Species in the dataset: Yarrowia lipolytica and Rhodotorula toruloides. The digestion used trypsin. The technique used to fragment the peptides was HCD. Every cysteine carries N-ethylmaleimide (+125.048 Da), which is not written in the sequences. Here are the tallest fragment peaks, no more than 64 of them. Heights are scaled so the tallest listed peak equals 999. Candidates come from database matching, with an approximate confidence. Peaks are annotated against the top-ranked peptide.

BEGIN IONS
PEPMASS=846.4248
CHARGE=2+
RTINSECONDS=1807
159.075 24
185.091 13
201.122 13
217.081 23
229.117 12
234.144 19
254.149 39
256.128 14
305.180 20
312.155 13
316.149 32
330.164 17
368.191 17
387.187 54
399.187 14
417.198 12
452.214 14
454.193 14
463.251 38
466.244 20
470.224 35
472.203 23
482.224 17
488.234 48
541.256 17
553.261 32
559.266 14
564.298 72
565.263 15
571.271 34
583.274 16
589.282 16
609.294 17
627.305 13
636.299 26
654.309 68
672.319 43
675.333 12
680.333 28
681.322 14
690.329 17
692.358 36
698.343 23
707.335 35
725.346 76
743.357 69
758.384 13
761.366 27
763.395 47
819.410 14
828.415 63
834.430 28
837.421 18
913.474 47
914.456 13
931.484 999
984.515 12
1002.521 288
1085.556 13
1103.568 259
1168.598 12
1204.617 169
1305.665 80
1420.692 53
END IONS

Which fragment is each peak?
234.144: y2; 305.180: y3; 463.251: y5; 564.298: y6; 692.358: y7; 763.395: y8; 834.430: y9; 931.484: y10; 466.244: y10²⁺; 1002.521: y11; 1103.568: y12; 1204.617: y13; 1305.665: y14; 1420.692: y15; 159.075: b2; 387.187: b4; 488.234: b5; 589.282: b6; 690.329: b7; 761.366: b8; 675.333: y7-NH3; 913.474: y10-H2O; 914.456: y10-NH3; 984.515: y11-H2O; 1085.556: y12-H2O; 758.384: y16-H2O²⁺; 254.149: b3-H2O; 470.224: b5-H2O; 571.271: b6-H2O; 672.319: b7-H2O; 743.357: b8-H2O; 837.421: precursor-H2O²⁺; 201.122: int(SL); 217.081: int(DT); 229.117: int(LD); 312.155: int(LDT-H2O); 316.149: int(SLD); 330.164: int(LDT); 368.191: int(PAAQ); 417.198: int(SLDT)

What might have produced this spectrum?
ASLDTTTAPAAQTGTASK
P(correct): 99%